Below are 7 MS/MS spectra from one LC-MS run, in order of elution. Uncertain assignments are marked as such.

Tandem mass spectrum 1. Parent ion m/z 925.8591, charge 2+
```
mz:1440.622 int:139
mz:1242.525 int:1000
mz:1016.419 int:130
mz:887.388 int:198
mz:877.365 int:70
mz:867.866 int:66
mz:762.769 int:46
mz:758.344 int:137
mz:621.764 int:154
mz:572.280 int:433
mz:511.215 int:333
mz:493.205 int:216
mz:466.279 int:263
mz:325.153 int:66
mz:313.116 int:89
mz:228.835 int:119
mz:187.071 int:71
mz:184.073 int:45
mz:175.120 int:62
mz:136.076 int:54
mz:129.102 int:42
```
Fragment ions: y1 +R 175.120; y5 572.280; y7 +GE 758.344; y8 +E 887.388; y9 +E 1016.419; y11 +PE 1242.525; y11²⁺ 621.764; y13 +PT 1440.622; b2 +DA 187.071; b4-H3PO4 313.116; b6-H3PO4 511.215
Ranked matches:
1. DAGS[+79.9663]PTPEEEGEPNGER, probability 0.98

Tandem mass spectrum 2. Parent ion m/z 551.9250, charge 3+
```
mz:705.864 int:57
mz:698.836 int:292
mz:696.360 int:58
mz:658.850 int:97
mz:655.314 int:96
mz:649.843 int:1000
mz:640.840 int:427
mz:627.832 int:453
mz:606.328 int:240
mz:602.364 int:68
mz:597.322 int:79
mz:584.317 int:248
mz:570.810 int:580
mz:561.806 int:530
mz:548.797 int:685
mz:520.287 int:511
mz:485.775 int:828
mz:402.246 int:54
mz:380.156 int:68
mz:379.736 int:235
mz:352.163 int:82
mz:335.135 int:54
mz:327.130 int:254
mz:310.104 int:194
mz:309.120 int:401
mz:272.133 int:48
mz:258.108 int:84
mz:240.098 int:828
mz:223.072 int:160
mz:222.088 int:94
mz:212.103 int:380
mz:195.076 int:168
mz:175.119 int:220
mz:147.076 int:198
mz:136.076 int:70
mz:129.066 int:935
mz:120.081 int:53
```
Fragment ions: y1 +R 175.119; y3 +LN 402.246; y5 +SL 602.364; y6²⁺ +R 379.736; y8²⁺ +PD 485.775; y11²⁺ +ATS[+79.9663] 655.314; y12²⁺ +S 698.836; b2 +EQ 258.108; y2-NH3 272.133; y9-H3PO4²⁺ 520.287; y10-H3PO4²⁺ 570.810; y11-H3PO4²⁺ 606.328; y12-H3PO4²⁺ 649.843; b2-H2O 240.098; b3-H2O 327.130
Ranked matches:
1. EQSATS[+79.9663]PDRSLLNR, probability 0.98

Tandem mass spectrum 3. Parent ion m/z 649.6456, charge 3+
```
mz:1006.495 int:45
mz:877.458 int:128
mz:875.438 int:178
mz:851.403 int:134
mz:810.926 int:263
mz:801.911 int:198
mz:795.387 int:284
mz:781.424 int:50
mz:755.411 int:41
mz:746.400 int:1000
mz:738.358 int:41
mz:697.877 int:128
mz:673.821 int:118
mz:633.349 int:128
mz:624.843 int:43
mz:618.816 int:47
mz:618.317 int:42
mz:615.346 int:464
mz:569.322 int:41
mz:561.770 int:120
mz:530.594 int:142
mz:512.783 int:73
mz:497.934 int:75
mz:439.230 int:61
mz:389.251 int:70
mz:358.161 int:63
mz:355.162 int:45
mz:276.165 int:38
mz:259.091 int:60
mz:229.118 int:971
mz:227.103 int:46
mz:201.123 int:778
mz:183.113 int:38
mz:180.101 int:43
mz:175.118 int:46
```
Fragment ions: y1 +R 175.118; y2 +T 276.165; y3 +I 389.251; y5 +PE 615.346; y9²⁺ 561.770; y10²⁺ +I 618.317; y13²⁺ +PEQ 795.387; y13³⁺ 530.594; b2 +VE 229.118; b3 +E 358.161; y7-H3PO4 781.424; y9-H3PO4²⁺ 512.783; y10-H3PO4²⁺ 569.322; y11-H3PO4²⁺ 633.349; y11-NH3²⁺ 673.821; y12-H3PO4²⁺ 697.877; y13-H3PO4²⁺ 746.400; y14-H3PO4²⁺ 810.926; y14-NH3²⁺ 851.403; y15-H3PO4²⁺ 875.438; a2 201.123; internal EP 227.103; internal EE 259.091; internal PEQ 355.162; y10²⁺ iso1 618.816
Ranked matches:
1. VEEPEQIRSPS[+79.9663]PEITR, probability 0.65
2. VEEPEQIRS[+79.9663]PSPEITR, probability 0.35
Same sequence; the site is what is uncertain.

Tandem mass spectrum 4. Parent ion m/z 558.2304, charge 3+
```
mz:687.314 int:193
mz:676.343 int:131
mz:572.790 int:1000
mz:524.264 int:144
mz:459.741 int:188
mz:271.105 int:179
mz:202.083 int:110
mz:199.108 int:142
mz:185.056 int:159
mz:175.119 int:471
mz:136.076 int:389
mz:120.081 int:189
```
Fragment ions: y1 +R 175.119; y7²⁺ 459.741; y8²⁺ +E 524.264; y9²⁺ +P 572.790; b2 +SN 202.083; y11-H3PO4²⁺ 687.314; b2-NH3 185.056; b3-H3PO4 271.105; imm F 120.081
Ranked matches:
1. SNS[+79.9663]C[+57.0215]PEFPIDRDR, probability 0.99

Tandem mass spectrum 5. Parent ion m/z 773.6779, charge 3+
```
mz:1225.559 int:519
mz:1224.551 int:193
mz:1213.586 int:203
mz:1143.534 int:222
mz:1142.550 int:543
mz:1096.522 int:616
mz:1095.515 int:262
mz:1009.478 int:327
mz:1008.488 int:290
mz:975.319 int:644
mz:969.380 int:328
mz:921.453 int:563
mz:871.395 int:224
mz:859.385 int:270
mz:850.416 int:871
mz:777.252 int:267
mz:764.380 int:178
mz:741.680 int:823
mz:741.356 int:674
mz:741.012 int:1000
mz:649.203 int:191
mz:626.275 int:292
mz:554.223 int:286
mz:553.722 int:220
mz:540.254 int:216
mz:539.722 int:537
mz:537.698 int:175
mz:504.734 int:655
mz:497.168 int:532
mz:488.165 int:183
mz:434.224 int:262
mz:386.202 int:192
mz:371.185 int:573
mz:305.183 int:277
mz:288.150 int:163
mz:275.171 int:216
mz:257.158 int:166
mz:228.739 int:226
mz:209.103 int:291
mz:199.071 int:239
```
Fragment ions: y2 +QK 275.171; y9 1142.550; y10 +A 1213.586; b2 +RM 288.150; b7 969.380; b8²⁺ +H 553.722; y3-H2O 386.202; b3-H3PO4 371.185; b7-H3PO4 871.395; b8-H3PO4²⁺ 504.734; b9-H3PO4²⁺ 540.254; b11-H3PO4²⁺ 626.275; precursor-H3PO4³⁺ 741.012; b8²⁺ iso1 554.223
Ranked matches:
1. RMT[+79.9663]IEEEHAGDYFKQEQK, probability 0.90

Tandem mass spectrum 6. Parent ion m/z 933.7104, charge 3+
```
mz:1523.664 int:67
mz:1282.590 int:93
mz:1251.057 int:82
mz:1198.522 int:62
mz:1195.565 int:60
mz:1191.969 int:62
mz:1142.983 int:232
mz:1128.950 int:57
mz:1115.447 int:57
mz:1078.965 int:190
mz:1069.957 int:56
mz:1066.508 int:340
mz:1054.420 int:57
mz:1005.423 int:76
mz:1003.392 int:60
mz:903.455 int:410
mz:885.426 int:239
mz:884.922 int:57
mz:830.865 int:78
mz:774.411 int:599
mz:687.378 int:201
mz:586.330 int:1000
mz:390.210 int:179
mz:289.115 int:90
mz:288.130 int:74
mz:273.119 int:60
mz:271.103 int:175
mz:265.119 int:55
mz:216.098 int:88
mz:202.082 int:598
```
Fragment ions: y3 +SQR 390.210; y5 +PV 586.330; y6 +T 687.378; y7 +S 774.411; y8 +E 903.455; y9 +Y 1066.508; y10 +E 1195.565; y11 +S 1282.590; y18²⁺ 1054.420; y21²⁺ +GAF 1191.969; b2 +SN 202.082; b3 +S 289.115; y14-H3PO4 1523.664; y15-H3PO4²⁺ 830.865; y18-H3PO4²⁺ 1005.423; y19-H3PO4²⁺ 1078.965; y21-H3PO4²⁺ 1142.983; b3-H2O 271.103; internal SQ 216.098; internal SQG 273.119
Ranked matches:
1. SNSQGAFSFDHGS[+79.9663]DSEYESTPVSQR, probability 0.80
2. SNSQGAFSFDHGSDS[+79.9663]EYESTPVSQR, probability 0.10
3. SNSQGAFS[+79.9663]FDHGSDSEYESTPVSQR, probability 0.05
Same sequence; the site is what is uncertain.

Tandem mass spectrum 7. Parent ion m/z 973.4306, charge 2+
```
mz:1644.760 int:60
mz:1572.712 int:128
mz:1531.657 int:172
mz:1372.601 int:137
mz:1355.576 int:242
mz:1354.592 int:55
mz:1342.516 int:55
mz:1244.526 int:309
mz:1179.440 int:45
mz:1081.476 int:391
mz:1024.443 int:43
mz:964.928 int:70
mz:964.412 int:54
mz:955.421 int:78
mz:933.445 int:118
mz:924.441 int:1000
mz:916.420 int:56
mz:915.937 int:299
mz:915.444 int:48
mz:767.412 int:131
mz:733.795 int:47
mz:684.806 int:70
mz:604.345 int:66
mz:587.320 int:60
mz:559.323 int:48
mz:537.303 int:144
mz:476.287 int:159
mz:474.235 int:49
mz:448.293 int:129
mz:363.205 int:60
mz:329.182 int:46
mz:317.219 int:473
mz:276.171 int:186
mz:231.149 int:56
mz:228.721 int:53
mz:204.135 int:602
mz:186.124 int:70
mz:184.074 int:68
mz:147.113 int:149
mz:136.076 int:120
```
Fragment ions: y1 +K 147.113; y2 +G 204.135; y3 +L 317.219; y5 +GY 537.303; y12 1342.516; b2 +KF 276.171; b3 +S 363.205; b4 +I 476.287; b5 +Q 604.345; b6 +Y 767.412; b13²⁺ 733.795; y2-H2O 186.124; y11-H3PO4 1081.476; y13-H3PO4 1372.601; y15-H3PO4 1572.712; b5-NH3 587.320; b13-H3PO4²⁺ 684.806; b14-H3PO4 1531.657; b15-H3PO4 1644.760; a4 448.293; precursor-H3PO4²⁺ 924.441; internal SIQ 329.182; imm Y 136.076
Ranked matches:
1. KFSIQYGS[+79.9663]GSC[+57.0215]NGYLGK, probability 0.80
2. KFSIQYGSGS[+79.9663]C[+57.0215]NGYLGK, probability 0.20
Same sequence; the site is what is uncertain.

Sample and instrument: In terms of species, the sample is from Caenorhabditis elegans. Young adult worms sonicated in PTS buffer; biotinylated proteins enriched on streptavidin agarose; reduced, alkylated, trypsin digested, detergent removed, C18 desalted. The sample: material: whole animals, neuronal proteins labelled by TurboID; genotype: pan-neuronal pkc-1(A160E) gain of function; pan-neuronal TurboID; time: young adult; extract: streptavidin-enriched proteins, phosphopeptides. The enzyme used for digestion was trypsin. Data were collected with HCD fragmentation on Q Exactive HF.